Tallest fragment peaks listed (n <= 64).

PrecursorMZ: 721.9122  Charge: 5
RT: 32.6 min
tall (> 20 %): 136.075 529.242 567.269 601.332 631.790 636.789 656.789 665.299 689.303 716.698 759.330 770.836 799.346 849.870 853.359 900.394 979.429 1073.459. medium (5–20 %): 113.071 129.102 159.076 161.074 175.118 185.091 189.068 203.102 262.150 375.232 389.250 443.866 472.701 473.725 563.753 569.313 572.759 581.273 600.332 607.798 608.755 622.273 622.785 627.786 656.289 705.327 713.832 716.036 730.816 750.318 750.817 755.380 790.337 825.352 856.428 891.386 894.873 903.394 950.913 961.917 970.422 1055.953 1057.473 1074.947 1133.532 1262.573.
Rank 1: LPGHHDQSGQSQGMGMGTTTGYDEGGYTGERHEK 0.99
PTMs: none | Monoisotopic mass: 3604.5332 Da | Explained intensity: 77% | Bonds covered: 18 of 33 | Measured neutral mass: 3604.525 Da | Residues whose order the peaks leave open: L1-Q10, G25-Y27, G29-E30, R31-K34
Fragment matches:
129.102 y1-18
136.075 imm Y
159.076 int. GT
161.074 int. GM-28
185.091 int. TT-18
189.068 int. GM
203.102 int. TT
443.866 b13^3
529.242 b10^2
563.753 b11-18^2
567.269 y10^2
569.313 y4
572.759 b11^2
622.785 y11-18^2
627.786 b12-18^2
631.790 y11^2
636.789 b12^2
656.289 b13-18^2
656.789 b13-17^2
665.299 b13^2
689.303 y12^2
730.816 b14^2
750.318 b15-18^2
750.817 b15-17^2
755.380 y6
759.330 b15^2
770.836 y13^2
790.337 y14-18^2
799.346 y14^2
849.870 y15^2
853.359 b17^2
856.428 y7
891.386 y16-18^2
894.873 b18-18^2
900.394 y16^2
950.913 y17^2
970.422 y18-18^2
979.429 y18^2
1057.473 b10
1073.459 y20^2
1133.532 y10
1262.573 y11

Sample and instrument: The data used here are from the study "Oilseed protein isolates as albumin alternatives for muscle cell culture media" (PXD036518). Sample conditions: organism: Brassica napus; material: rapeseed protein isolate; extract: alkaline extraction, acid precipitation, soluble at pH 7.2, ultrafiltration 3 kDa. Digest: trypsin. MS instrument: Orbitrap Exploris 480 | fragmentation: HCD.